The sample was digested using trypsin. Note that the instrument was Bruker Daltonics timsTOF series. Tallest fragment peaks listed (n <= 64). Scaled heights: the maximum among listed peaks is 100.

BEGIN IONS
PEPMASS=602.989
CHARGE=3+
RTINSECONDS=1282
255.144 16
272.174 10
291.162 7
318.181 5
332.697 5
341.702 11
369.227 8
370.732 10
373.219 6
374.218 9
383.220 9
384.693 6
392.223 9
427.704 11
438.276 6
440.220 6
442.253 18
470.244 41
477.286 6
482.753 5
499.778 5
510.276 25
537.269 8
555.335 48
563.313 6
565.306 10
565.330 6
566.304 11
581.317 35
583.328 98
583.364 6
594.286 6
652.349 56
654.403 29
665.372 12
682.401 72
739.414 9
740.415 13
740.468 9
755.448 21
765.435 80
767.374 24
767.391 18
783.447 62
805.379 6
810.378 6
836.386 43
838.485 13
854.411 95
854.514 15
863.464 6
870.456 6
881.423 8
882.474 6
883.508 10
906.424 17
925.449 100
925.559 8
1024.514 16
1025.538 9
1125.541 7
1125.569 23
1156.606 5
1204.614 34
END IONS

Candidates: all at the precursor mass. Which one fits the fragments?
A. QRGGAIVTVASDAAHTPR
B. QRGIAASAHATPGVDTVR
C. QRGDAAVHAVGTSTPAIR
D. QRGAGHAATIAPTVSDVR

Choose A, QRGGAIVTVASDAAHTPR.

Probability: 99%
Peak labels: y2-17 (255.144), y2 (272.174), y5^2 (291.162), b7-18^2 (332.697), b7^2 (341.702), y3 (373.219), b8-18^2 (383.220), b8^2 (392.223), y8^2 (427.704), a5 (442.253), b5 (470.244), b10^2 (477.286), y4 (510.276), a6 (555.335), y5-18 (563.313), b6-18 (565.330), b6-17 (566.304), y5 (581.317), b6 (583.328), y6 (652.349), a7 (654.403), b7-17 (665.372), b7 (682.401), a8 (755.448), b8-18 (765.435), y7 (767.374), b8 (783.447), y8-18 (836.386), y8 (854.411), y9 (925.449), y10 (1024.514), y11 (1125.569)